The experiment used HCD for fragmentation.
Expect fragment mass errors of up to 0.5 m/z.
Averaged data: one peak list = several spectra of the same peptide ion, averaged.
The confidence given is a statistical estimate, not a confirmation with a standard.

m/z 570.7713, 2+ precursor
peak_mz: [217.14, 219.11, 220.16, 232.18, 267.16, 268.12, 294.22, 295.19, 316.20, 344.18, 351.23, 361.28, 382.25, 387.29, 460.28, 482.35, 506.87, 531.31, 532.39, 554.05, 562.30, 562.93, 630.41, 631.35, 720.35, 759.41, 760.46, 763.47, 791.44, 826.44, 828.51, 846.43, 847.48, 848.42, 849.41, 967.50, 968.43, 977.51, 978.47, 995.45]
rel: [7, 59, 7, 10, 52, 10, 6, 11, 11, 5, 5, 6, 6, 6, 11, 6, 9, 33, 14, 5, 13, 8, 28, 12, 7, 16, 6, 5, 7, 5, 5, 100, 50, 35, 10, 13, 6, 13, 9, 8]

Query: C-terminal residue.
It is arginine (R).

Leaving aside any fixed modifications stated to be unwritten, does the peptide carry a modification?
No, none.

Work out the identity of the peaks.
y_2 = 232.18 | a_2 = 267.16 | b_2 = 295.19 | y_3-NH3 = 344.18 | y_3 = 361.28 | b_3 = 382.25 | y_4 = 460.28 | y_5 = 531.31 | y_5 isotope = 532.39 | y_6 = 630.41 | y_6 isotope = 631.35 | y_7 = 759.41 | y_7 isotope = 760.46 | y_8-H2O = 828.51 | y_8 = 846.43 | y_8 isotope = 847.48 | y_9 = 977.51 | y_9 isotope = 978.47

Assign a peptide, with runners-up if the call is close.
YMSEVAVEGR
Estimated confidence: confident, 99%
Next best: none in contention

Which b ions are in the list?
b2 and b3.

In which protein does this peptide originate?
Alpha-ketoglutarate permease (kgtP, P0AEX3), residues 148 to 157.